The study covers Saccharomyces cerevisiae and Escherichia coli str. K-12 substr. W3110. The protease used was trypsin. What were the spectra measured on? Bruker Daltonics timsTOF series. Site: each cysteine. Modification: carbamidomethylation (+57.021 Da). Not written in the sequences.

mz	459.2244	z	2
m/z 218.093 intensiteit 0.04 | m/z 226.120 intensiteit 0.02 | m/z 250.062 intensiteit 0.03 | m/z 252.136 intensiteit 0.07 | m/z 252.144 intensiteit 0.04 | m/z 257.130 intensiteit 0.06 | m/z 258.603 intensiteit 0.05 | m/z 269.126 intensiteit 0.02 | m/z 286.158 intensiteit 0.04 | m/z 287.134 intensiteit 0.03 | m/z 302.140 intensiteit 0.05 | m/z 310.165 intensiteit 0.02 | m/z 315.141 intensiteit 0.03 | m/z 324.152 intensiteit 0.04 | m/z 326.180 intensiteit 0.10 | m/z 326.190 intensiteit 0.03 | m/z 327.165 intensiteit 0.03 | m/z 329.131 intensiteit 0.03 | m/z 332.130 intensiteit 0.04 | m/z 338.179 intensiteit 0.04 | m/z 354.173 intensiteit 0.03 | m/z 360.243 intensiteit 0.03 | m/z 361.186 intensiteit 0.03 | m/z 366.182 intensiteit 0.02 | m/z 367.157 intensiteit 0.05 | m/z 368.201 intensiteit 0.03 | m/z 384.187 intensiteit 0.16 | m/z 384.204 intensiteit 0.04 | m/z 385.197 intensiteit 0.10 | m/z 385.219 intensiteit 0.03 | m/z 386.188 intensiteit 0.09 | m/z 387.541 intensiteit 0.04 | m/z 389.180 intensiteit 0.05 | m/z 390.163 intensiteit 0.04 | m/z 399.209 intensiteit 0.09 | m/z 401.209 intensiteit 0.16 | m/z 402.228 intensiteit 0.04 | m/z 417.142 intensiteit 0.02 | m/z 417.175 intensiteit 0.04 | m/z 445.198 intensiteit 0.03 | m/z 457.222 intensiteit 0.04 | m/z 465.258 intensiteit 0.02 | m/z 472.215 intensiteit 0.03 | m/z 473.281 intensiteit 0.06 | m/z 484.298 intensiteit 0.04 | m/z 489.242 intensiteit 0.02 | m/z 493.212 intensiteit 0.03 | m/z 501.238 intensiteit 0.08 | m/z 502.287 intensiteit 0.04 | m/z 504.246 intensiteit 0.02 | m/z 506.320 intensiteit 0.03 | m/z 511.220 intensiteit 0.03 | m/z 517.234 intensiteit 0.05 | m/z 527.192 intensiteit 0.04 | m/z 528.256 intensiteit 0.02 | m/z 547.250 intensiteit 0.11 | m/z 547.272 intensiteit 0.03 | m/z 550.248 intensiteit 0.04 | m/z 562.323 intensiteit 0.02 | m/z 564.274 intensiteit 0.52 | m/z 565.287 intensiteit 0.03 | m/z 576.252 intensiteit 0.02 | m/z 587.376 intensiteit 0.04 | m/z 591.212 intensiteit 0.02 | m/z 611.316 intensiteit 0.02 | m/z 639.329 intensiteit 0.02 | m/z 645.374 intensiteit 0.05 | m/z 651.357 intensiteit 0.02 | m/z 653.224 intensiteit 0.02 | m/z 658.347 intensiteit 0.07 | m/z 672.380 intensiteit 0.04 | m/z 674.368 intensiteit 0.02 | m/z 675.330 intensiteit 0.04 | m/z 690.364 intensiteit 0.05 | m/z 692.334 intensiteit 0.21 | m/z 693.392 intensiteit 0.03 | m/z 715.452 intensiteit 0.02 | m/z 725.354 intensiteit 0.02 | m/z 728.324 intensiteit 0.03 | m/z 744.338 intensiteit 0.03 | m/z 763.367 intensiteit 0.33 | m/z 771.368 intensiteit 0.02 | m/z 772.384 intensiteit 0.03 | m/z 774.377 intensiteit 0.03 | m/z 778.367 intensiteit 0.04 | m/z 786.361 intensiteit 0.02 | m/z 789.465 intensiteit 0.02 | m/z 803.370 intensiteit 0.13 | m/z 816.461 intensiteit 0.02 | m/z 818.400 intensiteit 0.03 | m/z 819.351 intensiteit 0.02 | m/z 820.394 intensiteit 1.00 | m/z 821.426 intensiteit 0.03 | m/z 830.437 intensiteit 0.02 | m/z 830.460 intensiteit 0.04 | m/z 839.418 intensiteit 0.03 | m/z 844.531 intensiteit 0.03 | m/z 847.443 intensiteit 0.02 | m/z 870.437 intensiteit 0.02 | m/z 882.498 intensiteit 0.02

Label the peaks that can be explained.
m/z 226.120: b3
m/z 287.134: y2-NH3
m/z 326.180: a4
m/z 354.173: b4
m/z 384.187: y3-NH3
m/z 389.180: QYP internal
m/z 390.163: YPE internal
m/z 401.209: y3
m/z 489.242: a5
m/z 517.234: b5
m/z 547.250: y4-NH3
m/z 564.274: y4
m/z 692.334: y5
m/z 763.367: y6
m/z 803.370: y7-NH3
m/z 820.394: y7

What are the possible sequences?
{"PGAQYPER": 0.98}

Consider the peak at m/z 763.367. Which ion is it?
m/z 763.367, ion y6, the last 6 residues (AQYPER), charge 1+.

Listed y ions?
y3, y4, y5, y6 and y7.

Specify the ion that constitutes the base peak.
The ion y7 accounts for m/z 820.394: the last 7 residues (GAQYPER), charge 1+.